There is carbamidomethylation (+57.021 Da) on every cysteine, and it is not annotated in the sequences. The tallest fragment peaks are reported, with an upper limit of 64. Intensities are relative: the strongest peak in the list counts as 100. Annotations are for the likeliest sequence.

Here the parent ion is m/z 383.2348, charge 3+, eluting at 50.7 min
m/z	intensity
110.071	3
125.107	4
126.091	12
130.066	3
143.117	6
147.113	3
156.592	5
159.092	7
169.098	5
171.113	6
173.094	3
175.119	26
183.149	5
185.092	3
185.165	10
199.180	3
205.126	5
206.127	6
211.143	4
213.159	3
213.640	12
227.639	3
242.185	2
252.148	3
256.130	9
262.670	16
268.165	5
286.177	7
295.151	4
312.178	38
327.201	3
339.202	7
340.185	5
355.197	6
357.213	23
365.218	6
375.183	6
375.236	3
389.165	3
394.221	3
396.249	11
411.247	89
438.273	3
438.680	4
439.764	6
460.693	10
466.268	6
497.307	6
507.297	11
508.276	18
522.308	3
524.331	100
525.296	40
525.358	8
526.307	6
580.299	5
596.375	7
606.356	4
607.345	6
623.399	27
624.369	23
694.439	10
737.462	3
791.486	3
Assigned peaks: y1 +R at 175.119 | y2 +H at 312.178 | y2++ at 156.592 | y3 +V at 411.247 | y3++ at 206.127 | y4 +L at 524.331 | y4++ at 262.670 | y5 +V at 623.399 | y6 +A at 694.439 | y7 +P at 791.486 | y7++ at 396.249 | y8++ +S at 439.764 | b1 +[Acetyl]-K at 171.113 | b3 +VS at 357.213 | b4++ +P at 227.639 | b5 +A at 525.296 | b6 +V at 624.369 | b7 +L at 737.462 | y2-NH3 at 295.151 | y3-NH3 at 394.221 | b3-H2O at 339.202 | b3-NH3 at 340.185 | b5-H2O at 507.297 | b5-NH3 at 508.276 | b6-H2O at 606.356 | b6-NH3 at 607.345 | a1 at 143.117 | a2 at 242.185 | a5 at 497.307 | a6 at 596.375 | internal PA at 169.098 | internal SP at 185.092 | internal VL-CO at 185.165 | internal VL at 213.159 | internal SPA at 256.130 | internal PAV at 268.165 | internal VSPA at 355.197 | imm H at 110.071
Assignment: [Acetyl]-KVSPAVLVHR - 0.99
Intensity explained: 80% | Measured neutral mass: 1146.683 Da | Residues the ladder does not order: none

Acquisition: The biological source of the sample is Homo sapiens. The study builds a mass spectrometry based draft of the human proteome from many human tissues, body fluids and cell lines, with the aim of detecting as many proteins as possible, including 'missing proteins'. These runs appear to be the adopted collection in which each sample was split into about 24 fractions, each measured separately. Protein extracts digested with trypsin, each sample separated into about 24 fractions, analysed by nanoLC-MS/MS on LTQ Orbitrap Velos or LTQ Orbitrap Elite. Digestion enzyme: trypsin. The fragments were produced by HCD.